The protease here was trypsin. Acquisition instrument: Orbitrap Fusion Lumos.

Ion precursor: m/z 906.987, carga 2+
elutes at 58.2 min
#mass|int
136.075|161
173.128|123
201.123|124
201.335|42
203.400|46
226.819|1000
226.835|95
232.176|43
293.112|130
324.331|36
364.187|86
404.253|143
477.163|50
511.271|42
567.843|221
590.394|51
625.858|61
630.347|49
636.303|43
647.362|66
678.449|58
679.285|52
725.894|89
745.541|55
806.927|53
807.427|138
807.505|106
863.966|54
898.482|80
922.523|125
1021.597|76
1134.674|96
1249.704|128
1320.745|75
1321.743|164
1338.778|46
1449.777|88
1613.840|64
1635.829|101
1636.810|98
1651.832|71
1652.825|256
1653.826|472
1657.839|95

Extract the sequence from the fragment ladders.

Precursor: m/z 906.987; charge: 2+; neutral mass: 1811.959 Da.

For the y series, read from the C-terminus and start from water plus a proton (19.018):
y? 678.449: +659.431 = an open gap
y? 807.505: +129.056 = E
y? 922.523: +115.018 = D
y? 1021.597: +99.074 = V
y? 1134.674: +113.077 = L/I
y? 1249.704: +115.030 = D
y? 1320.745: +71.041 = A
y? 1449.777: +129.032 = E
Taking the last y ion from MH+ leaves 363.19 = an open gap

b series, N-terminal end first, starting from the mass of a proton (1.007):
b2 201.123: +200.116 = a gap (could be L/I + S, or T + V, in either order)
b3 364.187: +163.064 = Y
b? 679.285: +315.098 = an open gap

Result: [gap 200.116]YEADLVDE[gap 659.431], incomplete where a mass is shown. Read L as L or I.

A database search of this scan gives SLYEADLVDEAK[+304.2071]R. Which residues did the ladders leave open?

SL accounts for the 200.116 gap (calc. 200.116).
AK[+304.2071]R accounts for the 659.431 gap (calc. 659.440).
Whole peptide: calculated 1811.959 Da, measured 1811.959.

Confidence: 99%
Interpreted peaks:
m/z 678.45: y3 +AK[+304.2071]R
m/z 807.51: y4 +E
m/z 922.52: y5 +D
m/z 1021.60: y6 +V
m/z 1134.67: y7 +L
m/z 567.84: y7^2
m/z 1249.70: y8 +D
m/z 1320.75: y9 +A
m/z 1449.78: y10 +E
m/z 806.93: y11^2 +Y
m/z 201.12: b2 +SL
m/z 364.19: b3 +Y
m/z 679.29: b6 +EAD
m/z 590.39: y2-NH3
m/z 173.13: a2
m/z 898.48: parent-NH3^2
m/z 136.08: immonium Y